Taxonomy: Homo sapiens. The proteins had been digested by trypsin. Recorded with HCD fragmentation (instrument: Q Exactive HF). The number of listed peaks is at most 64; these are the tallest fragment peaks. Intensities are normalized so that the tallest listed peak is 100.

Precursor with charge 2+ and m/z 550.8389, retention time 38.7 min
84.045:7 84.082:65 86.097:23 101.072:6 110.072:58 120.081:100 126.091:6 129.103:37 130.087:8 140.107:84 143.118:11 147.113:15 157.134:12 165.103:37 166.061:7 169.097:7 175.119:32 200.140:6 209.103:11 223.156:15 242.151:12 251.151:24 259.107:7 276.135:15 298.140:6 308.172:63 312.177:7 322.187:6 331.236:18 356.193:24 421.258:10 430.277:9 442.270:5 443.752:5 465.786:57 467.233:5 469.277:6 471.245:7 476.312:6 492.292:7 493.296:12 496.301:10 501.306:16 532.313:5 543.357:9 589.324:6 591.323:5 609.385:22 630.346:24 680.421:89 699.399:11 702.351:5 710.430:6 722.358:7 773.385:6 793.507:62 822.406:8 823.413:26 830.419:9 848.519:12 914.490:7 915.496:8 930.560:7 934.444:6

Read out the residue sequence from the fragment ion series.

The precursor at m/z 550.8389 with charge 2+ has a neutral mass of 1099.663 Da.

y ions: C-terminus first, starting mass water plus a proton (19.018):
y1 175.119: +156.101 = R
y2 312.177: +137.058 = H
y(n) 496.301: +184.124 = a gap that fits A + L/I (order open)
y(n) 609.385: +113.084 = L/I
y(n) 680.421: +71.036 = A
y(n) 793.507: +113.086 = L/I
y(n) 930.560: +137.053 = H
From the last y ion to the whole peptide (MH+): 170.11 = a gap that fits A + V, or G + L/I (order open)

Reading from the N-terminal end, the b series starts at a proton (1.007):
b(n) 308.172: +307.165 = a gap that this step does not resolve
b(n) 421.258: +113.086 = L/I
b(n) 492.292: +71.034 = A

Result: {170.11}HLAL{184.124}HR, incomplete where a mass is shown. Mass does not tell L from I, so L stands for either.

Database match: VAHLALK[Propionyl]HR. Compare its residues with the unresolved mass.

The gap of 170.11 is VA, calculated 170.106.
The gap of 184.124 is K[Propionyl], calculated 184.121.
The whole peptide comes to 1099.661 Da, against 1099.663 measured.

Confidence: 90%
Fragment ions: 175.119 [y1], 312.177 [y2], 496.301 [y3], 609.385 [y4], 680.421 [y5], 793.507 [y6], 930.560 [y7], 465.786 [y7++], 501.306 [y8++], 308.172 [b3], 421.258 [b4], 492.292 [b5], 143.118 [a2], 322.187 [internal AHL], 86.097 [immonium L/I], 110.072 [immonium H]